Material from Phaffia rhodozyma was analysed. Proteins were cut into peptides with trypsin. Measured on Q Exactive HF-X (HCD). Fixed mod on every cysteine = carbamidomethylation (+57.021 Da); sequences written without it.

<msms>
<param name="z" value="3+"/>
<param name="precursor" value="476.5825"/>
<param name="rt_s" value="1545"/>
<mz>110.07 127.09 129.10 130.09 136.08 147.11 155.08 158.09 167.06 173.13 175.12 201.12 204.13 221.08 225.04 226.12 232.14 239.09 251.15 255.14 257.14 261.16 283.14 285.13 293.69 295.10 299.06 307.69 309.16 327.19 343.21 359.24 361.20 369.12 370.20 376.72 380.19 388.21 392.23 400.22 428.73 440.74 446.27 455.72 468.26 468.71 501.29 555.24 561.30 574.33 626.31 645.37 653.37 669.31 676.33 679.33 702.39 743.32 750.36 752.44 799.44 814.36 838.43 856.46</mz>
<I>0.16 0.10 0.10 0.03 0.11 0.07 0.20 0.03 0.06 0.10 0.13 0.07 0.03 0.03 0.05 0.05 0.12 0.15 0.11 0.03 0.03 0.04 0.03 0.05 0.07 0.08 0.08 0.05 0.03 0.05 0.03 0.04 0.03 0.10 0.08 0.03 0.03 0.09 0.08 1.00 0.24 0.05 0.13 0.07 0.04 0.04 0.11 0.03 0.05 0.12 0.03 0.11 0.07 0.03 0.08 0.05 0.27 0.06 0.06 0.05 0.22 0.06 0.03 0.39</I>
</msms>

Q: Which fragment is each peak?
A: 147.11 is y1, 555.24 is y5, 743.32 is y7, 814.36 is y8, 251.15 is b2, 388.21 is b3, 501.29 is b4, 307.69 is b5^2, 343.21 is b6^2, 129.10 is y1-H2O, 130.09 is y1-NH3, 679.33 is y7-CH4SO, 750.36 is y8-CH4SO, 370.20 is b3-H2O, 110.07 is imm(H)

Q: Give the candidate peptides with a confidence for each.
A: HLHLLASTSM[Oxidation]SSK
Probability correct: 0.99
Not ruled out: none close

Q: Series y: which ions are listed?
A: y1, y5, y7 and y8.

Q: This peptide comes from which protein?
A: T-complex protein 1 subunit eta (A0A0F7STN2), residues 162 to 174.